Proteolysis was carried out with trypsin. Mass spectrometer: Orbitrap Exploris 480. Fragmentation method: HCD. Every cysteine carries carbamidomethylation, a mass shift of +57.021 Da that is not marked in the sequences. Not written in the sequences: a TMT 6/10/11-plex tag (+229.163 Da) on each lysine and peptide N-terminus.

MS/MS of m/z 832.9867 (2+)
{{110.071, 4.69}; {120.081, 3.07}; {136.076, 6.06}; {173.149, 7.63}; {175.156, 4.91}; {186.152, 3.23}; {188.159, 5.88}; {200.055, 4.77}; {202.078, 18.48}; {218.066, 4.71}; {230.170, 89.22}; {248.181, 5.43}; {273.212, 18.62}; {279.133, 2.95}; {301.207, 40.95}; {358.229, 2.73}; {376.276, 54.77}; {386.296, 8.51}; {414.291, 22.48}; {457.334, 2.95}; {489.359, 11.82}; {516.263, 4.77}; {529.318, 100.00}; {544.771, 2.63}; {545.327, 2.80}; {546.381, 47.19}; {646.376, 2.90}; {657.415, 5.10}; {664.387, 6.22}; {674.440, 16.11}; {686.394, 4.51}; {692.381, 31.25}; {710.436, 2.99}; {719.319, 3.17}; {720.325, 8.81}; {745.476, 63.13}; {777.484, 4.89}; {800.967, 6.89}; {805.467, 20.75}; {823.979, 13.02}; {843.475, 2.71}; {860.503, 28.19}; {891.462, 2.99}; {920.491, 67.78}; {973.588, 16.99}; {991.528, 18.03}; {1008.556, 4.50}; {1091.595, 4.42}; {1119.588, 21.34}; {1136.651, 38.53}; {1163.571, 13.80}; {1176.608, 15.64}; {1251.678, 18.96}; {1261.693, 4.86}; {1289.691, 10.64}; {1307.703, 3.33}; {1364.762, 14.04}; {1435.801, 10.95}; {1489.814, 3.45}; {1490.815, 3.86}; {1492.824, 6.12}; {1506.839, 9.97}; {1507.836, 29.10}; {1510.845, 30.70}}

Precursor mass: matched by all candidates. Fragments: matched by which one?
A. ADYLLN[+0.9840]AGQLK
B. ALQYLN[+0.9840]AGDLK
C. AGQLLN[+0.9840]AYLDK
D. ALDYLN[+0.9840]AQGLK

Candidate D. Number of matched b and y ions: 14 for A, 8 for B, 5 for C and 20 for D.

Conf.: 99%
Ion assignments: 529.32 (b3) | 230.17 (intact tag) | 920.49 (b6) | 745.48 (y5) | 376.28 (y1) | 546.38 (y3) | 301.21 (b1) | 1136.65 (y8) | 692.38 (b4) | 860.50 (y6) | 414.29 (b2) | 1119.59 (b8) | 805.47 (b5) | 1251.68 (y9) | 273.21 (a1) | 991.53 (b7) | 973.59 (y7) | 674.44 (y4) | 1176.61 (b9) | 1364.76 (y10) | 823.98 (prec-H2O^2) | 489.36 (y2) | 1289.69 (b10) | 386.30 (a2) | 664.39 (a4) | 136.08 (imm. Y) | 657.42 (y4-NH3) | 1261.69 (a10) | 1091.60 (a8) | 843.48 (y6-NH3)